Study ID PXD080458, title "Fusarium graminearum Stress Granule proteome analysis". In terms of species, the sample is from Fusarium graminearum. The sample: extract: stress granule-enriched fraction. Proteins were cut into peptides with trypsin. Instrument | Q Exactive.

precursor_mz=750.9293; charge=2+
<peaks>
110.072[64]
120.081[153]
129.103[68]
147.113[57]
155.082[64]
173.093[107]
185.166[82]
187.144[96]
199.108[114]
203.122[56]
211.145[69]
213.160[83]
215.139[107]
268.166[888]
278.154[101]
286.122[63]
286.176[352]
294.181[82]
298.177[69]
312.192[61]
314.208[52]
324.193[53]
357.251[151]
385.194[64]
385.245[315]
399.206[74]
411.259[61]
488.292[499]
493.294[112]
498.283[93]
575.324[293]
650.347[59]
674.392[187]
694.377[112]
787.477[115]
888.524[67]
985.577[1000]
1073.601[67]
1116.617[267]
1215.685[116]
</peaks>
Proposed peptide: ATIVMPTIVSPLMK (prob. 99%)
Mods: none
Calculated monoisotopic mass: 1499.8455 Da
Share of listed intensity explained: 87%
Bonds covered: 11 of 13
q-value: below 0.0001
From protein: L-serine ammonia-lyase (FUG_LOCUS122215, A0A4U9FGL3)
Position in protein: 218-231
Protein's organism: Gibberella zeae
Observed mass: 1499.844 Da
Annotated peaks:
129.103,y1-H2O
147.113,y1
155.082,b2-H2O
173.093,b2
185.166,internal IV-CO
187.144,internal TI-CO
199.108,internal PT
211.145,internal PL
213.160,internal IV
215.139,internal TI
268.166,b3-H2O
278.154,y2
286.176,b3
294.181,internal PTI-H2O
298.177,internal SPL
312.192,internal PTI
314.208,internal TIV
357.251,a4
385.245,b4
411.259,internal PTIV
488.292,y4
493.294,y9^2
575.324,y5
674.392,y6
787.477,y7
888.524,y8
985.577,y9
1116.617,y10
1215.685,y11